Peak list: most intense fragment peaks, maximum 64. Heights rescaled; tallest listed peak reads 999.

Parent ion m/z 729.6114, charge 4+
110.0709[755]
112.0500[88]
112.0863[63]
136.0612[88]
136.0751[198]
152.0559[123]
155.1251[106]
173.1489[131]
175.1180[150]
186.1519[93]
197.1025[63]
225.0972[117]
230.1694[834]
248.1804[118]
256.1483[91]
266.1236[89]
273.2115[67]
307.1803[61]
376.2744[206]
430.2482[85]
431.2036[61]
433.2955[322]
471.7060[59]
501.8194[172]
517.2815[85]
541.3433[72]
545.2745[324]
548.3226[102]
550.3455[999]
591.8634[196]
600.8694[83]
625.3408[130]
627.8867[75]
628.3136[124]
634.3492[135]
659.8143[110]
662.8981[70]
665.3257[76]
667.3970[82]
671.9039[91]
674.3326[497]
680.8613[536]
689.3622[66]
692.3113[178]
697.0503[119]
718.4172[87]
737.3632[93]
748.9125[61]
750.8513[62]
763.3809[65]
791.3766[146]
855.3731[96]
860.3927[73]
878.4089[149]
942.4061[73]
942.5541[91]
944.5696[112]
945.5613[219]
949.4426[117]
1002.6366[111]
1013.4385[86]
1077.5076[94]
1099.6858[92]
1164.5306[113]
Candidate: [TMT6plex]-AEDM[Oxidation]YSAQSHQAAT[Phospho]PPK[TMT6plex]DGK[TMT6plex], likely or [TMT6plex]-AEDM[Oxidation]YSAQS[Phospho]HQAATPPK[TMT6plex]DGK[TMT6plex], unlikely
The doubt is over which residue is modified.
Precursor neutral mass: 2914.416 Da
Peak annotations for the leading candidate:
110.0709 → imm H
136.0751 → imm Y
197.1025 → int SH-CO
225.0972 → int SH
230.1694 → tag ion
266.1236 → int HQ
273.2115 → a1+
376.2744 → y1+
430.2482 → b2+
433.2955 → y2+
501.8194 → y5++
517.2815 → a3+
541.3433 → y6-H2O++
545.2745 → b3+
548.3226 → y3+
550.3455 → y6++
591.8634 → y7-H3PO4++
628.3136 → b4-CH4SO+
662.8981 → y9-H3PO4++
667.3970 → int PPK[TMT6plex]D
692.3113 → b4+
791.3766 → b5-CH4SO+
855.3731 → b5+
878.4089 → b6-CH4SO+
942.4061 → b6+
949.4426 → b7-CH4SO+
1002.6366 → y5+
1013.4385 → b7+
1077.5076 → b8-CH4SO+
1099.6858 → y6+
1164.5306 → b9-CH4SO+

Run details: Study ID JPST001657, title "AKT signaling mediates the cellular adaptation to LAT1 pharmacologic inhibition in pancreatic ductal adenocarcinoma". Biological source: Homo sapiens. Proteolytic enzyme: trypsin. Spectrometer: Q Exactive.